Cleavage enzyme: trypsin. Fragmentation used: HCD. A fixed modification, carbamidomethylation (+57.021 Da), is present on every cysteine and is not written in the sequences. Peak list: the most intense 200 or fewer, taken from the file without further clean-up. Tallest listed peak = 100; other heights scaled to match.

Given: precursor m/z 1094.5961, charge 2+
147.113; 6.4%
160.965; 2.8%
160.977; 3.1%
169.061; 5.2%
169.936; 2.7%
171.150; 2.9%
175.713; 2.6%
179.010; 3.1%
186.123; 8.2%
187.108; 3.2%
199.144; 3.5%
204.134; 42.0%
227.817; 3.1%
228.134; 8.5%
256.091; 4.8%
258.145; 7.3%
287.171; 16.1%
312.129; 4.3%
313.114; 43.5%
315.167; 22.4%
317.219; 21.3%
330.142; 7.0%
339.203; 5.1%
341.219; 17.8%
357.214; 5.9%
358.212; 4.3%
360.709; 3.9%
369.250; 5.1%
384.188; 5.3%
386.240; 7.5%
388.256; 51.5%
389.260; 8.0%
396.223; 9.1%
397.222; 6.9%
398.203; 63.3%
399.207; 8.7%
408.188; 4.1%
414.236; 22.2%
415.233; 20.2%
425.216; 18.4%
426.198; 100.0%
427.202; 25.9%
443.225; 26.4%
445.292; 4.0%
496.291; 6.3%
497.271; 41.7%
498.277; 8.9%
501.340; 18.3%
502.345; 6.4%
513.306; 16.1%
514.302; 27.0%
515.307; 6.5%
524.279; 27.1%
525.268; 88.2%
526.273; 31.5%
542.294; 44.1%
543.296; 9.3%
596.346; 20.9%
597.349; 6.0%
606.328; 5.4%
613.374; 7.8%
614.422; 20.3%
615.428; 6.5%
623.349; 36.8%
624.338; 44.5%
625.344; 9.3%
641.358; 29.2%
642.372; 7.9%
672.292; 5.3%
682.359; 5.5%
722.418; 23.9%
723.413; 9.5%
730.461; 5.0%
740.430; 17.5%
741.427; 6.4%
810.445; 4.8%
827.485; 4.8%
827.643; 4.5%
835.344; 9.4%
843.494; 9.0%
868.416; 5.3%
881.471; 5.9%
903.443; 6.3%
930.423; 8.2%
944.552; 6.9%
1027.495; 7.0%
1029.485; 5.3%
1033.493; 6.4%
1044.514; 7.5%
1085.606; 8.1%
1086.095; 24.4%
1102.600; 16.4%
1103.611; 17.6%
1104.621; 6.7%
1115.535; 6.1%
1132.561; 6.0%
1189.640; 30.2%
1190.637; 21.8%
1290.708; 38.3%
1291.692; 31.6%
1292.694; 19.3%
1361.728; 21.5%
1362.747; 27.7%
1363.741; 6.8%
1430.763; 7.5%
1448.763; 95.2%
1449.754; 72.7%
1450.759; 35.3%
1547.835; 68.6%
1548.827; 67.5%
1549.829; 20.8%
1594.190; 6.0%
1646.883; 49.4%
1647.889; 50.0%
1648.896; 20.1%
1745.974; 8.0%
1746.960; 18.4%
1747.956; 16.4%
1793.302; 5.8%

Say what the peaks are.
mz,ion
147.113,y1
204.134,y2
317.219,y3
388.256,y4
501.340,y5
614.422,y6
843.494,y8
944.552,y9
1102.600,y11
1189.640,y12
1290.708,y13
1361.728,y14
1448.763,y15
1547.835,y16
1646.883,y17
1745.974,y18
330.142,b4
443.225,b5
542.294,b6
641.358,b7
740.430,b8
186.123,y2-H2O
187.108,y2-NH3
1430.763,y15-H2O
169.061,b2-NH3
256.091,b3-NH3
312.129,b4-H2O
313.114,b4-NH3
425.216,b5-H2O
426.198,b5-NH3
524.279,b6-H2O
525.268,b6-NH3
623.349,b7-H2O
624.338,b7-NH3
722.418,b8-H2O
810.445,b9-NH3
881.471,b10-NH3
415.233,a5
514.302,a6
1086.095,precursor-NH3++
171.150,int. VV-CO
199.144,int. VV
258.145,int. SGL
315.167,int. GSGL
357.214,int. SGLV
369.250,int. GLVV
389.260,y4 iso1
427.202,b5-NH3 iso1
502.345,y5 iso1
515.307,a6 iso1
526.273,b6-NH3 iso1
543.296,b6 iso1
615.428,y6 iso1
625.344,b7-NH3 iso1
741.427,b8 iso1
1103.611,y11 iso1
1104.621,y11 iso2
1190.637,y12 iso1
1449.754,y15 iso1
1450.759,y15 iso2
1548.827,y16 iso1
1549.829,y16 iso2
1647.889,y17 iso1
1648.896,y17 iso2

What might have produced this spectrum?
QGSGLVVVSATSGTTNDLIALGK
Match probability: 99%